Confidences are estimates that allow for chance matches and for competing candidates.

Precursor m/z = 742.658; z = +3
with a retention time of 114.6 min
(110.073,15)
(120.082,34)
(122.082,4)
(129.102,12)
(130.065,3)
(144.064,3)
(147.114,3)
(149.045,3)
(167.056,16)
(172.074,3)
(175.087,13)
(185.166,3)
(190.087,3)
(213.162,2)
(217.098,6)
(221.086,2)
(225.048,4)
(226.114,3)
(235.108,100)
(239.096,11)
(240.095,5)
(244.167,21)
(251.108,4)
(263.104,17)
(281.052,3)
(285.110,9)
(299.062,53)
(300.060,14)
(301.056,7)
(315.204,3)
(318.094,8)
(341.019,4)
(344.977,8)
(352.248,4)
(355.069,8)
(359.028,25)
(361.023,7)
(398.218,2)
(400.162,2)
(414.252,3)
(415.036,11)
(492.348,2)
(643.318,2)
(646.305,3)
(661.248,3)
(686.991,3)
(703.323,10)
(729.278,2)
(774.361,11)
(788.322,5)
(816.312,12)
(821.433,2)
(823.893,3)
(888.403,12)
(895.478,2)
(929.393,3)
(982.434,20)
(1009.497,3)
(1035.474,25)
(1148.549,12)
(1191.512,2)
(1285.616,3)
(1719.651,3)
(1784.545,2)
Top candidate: DFSDDVDFHIFNAGPMCAPK
Reliability: high
Formula: C99H140N24O31S2; Intensity explained: 53%; Cleavages seen: 12 of 19; Source protein: phosphoenolpyruvate carboxykinase (ATP) (GSPATT00015873001, A0DD97); Residues: 169-188; Protein's organism: Paramecium tetraurelia; Precursor neutral mass: 2224.952 Da; Residues the ladder does not order: D1-F2, S3-D5, V6-F8, P15-C17
Fragment matches:
mz,ion
110.07,immonium H
120.08,immonium F
129.10,y1-H2O
147.11,y1
235.11,a2
244.17,y2
263.10,b2
315.20,y3
318.09,SDD internal
398.22,FHI internal
400.16,DFH internal
643.32,y12++
646.31,y6
661.25,b6-H2O
703.32,y7
774.36,y8
823.89,y15++
888.40,y9
982.43,y18++
1035.47,y10
1148.55,y11
1191.51,b10
1285.62,y12

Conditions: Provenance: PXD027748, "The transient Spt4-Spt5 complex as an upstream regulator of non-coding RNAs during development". The origin of the sample is Paramecium tetraurelia. Sample details: material: whole-cell extract; time: beginning of sexual cycle (meiosis); medium: WGP medium, then starved; extract: anti-FLAG immunoprecipitate. The enzyme used for digestion was trypsin. The spectra were recorded on Q Exactive.